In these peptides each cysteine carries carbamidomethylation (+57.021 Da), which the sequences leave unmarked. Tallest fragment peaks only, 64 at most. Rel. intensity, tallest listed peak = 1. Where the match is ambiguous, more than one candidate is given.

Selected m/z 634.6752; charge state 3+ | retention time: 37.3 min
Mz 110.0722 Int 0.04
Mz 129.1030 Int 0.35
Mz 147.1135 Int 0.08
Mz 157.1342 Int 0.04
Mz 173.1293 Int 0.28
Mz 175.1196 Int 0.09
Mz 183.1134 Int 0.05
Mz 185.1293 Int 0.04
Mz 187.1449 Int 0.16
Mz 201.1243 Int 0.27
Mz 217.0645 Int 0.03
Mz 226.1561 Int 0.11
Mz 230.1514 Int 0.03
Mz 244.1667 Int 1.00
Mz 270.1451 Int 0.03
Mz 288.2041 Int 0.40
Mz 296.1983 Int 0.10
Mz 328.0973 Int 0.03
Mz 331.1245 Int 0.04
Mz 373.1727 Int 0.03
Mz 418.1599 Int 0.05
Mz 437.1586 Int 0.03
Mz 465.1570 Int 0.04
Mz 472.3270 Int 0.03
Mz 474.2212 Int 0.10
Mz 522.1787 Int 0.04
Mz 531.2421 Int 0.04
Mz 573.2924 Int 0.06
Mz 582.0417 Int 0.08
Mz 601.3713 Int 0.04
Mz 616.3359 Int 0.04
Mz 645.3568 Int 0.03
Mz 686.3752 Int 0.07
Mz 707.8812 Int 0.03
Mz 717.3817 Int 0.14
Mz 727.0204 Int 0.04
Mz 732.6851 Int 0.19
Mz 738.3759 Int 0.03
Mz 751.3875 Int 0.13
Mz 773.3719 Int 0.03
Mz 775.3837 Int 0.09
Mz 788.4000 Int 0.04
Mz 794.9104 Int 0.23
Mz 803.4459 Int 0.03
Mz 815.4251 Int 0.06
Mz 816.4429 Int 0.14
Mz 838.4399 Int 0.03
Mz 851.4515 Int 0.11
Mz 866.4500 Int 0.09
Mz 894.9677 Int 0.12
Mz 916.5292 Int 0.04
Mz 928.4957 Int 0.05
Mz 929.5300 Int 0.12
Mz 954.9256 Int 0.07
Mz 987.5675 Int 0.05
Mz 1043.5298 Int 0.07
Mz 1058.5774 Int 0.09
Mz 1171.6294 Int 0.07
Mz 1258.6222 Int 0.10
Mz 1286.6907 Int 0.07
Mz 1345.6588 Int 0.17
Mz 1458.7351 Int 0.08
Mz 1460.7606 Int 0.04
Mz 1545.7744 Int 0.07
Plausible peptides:
1. LSLSSQDLELVTKEDPK [very high, 99%]
Calculated mass: 1900.9993 Da
Precursor error: +2.3 ppm
Matched intensity: 57%
Cleavages seen: 12 of 16
Protein: DNA fragmentation factor subunit alpha (DFFA, O00273)
Protein's organism: Homo sapiens
Fragment assignments:
| m/z | ion |
|---|---|
| 147.1135 | y1 |
| 244.1667 | y2 |
| 717.3817 | y6 |
| 816.4429 | y7 |
| 929.5300 | y8 |
| 1058.5774 | y9 |
| 751.3875 | y13²⁺ |
| 794.9104 | y14²⁺ |
| 851.4515 | y15²⁺ |
| 894.9677 | y16²⁺ |
| 201.1243 | b2 |
| 616.3359 | b6 |
| 1286.6907 | b12 |
| 129.1030 | y1-H2O |
| 226.1561 | y2-H2O |
| 183.1134 | b2-H2O |
| 296.1983 | b3-H2O |
| 173.1293 | a2 |
| 230.1514 | int. TK |
| 331.1245 | int. SQD |
| 373.1727 | int. KED |
| 418.1599 | int. SSQD |
| 474.2212 | int. TKED |

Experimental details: The specimen is from Homo sapiens. Precursor fragmentation: HCD.